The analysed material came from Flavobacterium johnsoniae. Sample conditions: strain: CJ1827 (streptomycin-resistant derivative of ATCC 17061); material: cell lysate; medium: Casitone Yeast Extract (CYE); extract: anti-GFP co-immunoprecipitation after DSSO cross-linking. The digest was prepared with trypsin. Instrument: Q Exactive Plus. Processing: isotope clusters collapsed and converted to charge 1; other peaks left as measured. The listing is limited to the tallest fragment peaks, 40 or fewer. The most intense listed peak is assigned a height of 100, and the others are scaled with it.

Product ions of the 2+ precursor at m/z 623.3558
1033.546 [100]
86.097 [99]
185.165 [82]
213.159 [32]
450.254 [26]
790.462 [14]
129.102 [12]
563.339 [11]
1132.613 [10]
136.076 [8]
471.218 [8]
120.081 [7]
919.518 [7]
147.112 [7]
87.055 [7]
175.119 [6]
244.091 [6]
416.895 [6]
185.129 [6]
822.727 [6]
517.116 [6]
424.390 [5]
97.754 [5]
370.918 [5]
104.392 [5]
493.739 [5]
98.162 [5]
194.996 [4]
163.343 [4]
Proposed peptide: IVNENLITTTK (0.99)
Mods: none
Molecular formula: C54H96N14O19
Share of listed intensity explained: 84%
Observed mass: 1244.697 Da
Ion assignments: y1 at 147.112, y4 at 450.254, y5 at 563.339, y7 at 790.462, y8 at 919.518, y9 at 1033.546, y10 at 1132.613, b2 at 213.159, y1-H2O at 129.102, a2 at 185.165, int NE at 244.091, int NENL at 471.218, imm(L/I) at 86.097, imm(N) at 87.055